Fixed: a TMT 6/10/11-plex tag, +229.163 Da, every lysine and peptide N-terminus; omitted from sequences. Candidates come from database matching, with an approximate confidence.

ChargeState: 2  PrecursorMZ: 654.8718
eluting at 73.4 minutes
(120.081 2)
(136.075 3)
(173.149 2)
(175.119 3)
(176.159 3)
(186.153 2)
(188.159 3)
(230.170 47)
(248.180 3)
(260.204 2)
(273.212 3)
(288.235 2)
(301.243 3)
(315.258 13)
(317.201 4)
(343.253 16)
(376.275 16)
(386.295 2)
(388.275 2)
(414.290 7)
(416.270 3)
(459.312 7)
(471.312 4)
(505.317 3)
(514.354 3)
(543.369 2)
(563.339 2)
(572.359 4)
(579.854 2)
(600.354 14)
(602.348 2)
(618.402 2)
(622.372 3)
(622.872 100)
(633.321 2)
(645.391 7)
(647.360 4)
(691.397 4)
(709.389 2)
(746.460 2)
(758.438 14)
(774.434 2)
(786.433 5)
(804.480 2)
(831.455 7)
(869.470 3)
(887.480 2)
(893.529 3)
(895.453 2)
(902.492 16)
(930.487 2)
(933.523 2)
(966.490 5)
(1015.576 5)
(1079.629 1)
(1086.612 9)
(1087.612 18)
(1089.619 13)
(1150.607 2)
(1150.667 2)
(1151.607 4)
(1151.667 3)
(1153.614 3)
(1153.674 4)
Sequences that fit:
  IAGEWM[+15.9949]K (99%)
Modifications: oxidation on M6
Chemical formula: C54[13C]8H99N11[15N]2O15S
Calculated mass: 1307.7313 Da
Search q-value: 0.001
Source protein: MICOS complex subunit Mic60 (Mitofilin, P91928)
Observed mass: 1307.729 Da
Ions assigned: 230.170 [cleaved tag], 315.258 [a1], 343.253 [b1], 376.275 [y1], 386.295 [a2], 414.290 [b2], 459.312 [y2-CH4SO], 471.312 [b3], 572.359 [a4], 600.354 [b4], 622.872 [prec-CH4SO^2], 645.391 [y3-CH4SO], 709.389 [y3], 758.438 [a5], 774.434 [y4-CH4SO], 786.433 [b5], 831.455 [y5-CH4SO], 869.470 [b6-CH4SO], 895.453 [y5], 902.492 [y6-CH4SO], 966.490 [y6]

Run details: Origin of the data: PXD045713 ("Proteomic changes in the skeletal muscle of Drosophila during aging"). The sample originates from Drosophila melanogaster. Conditions of this sample: run type: fraction series; strain: w1118; material: thorax (skeletal muscle), male; mixed conditions: age 1 week and 8 weeks; fraction: 3. The peptides result from digestion with trypsin. Precursors were fragmented using HCD; instrument: Orbitrap Fusion.